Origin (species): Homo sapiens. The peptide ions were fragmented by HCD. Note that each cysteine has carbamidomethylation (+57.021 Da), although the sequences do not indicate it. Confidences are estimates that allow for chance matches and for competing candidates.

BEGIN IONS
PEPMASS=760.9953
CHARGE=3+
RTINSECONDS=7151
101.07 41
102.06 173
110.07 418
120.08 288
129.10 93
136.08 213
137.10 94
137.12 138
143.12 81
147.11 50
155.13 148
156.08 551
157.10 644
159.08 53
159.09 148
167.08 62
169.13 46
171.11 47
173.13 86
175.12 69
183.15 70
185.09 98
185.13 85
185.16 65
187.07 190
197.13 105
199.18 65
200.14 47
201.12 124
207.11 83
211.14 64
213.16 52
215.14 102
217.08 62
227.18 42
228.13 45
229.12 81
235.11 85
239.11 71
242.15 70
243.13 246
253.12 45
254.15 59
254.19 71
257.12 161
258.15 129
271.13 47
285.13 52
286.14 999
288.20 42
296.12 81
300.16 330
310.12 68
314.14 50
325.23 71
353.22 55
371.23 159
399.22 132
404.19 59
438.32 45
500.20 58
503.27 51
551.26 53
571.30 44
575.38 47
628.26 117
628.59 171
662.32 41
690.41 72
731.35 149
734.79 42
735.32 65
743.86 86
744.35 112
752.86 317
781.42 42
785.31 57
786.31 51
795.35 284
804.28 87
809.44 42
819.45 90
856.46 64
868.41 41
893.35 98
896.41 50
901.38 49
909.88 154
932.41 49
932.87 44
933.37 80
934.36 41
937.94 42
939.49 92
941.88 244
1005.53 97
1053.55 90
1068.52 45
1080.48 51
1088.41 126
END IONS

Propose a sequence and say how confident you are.
VGELPSETCNDFHPM[+15.9949]FFTH
Certainty: very high

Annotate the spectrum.
| m/z | ion |
|---|---|
| 286.14 | b3 |
| 157.10 | b2 |
| 156.08 | y1 |
| 110.07 | immonium H |
| 300.16 | internal GEL |
| 120.08 | immonium F |
| 795.35 | y6 |
| 941.88 | y15(2+) |
| 102.06 | immonium E |
| 257.12 | y2 |
| 371.23 | a4 |
| 909.88 | y15-64(2+) |
| 731.35 | y6-64 |
| 399.22 | b4 |
| 258.15 | a3 |
| 893.35 | y14(2+) |
| 129.10 | a2 |
| 296.12 | internal PSE-18 |
| 933.37 | y15-17(2+) |
| 239.11 | y2-18 |
| 404.19 | y3 |
| 785.31 | y12(2+) |
| 551.26 | y4 |
| 314.14 | internal PSE |
| 932.41 | y7 |
| 932.87 | y15-18(2+) |
| 734.79 | y11(2+) |
| 868.41 | y7-64 |

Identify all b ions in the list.
b2, b3 and b4.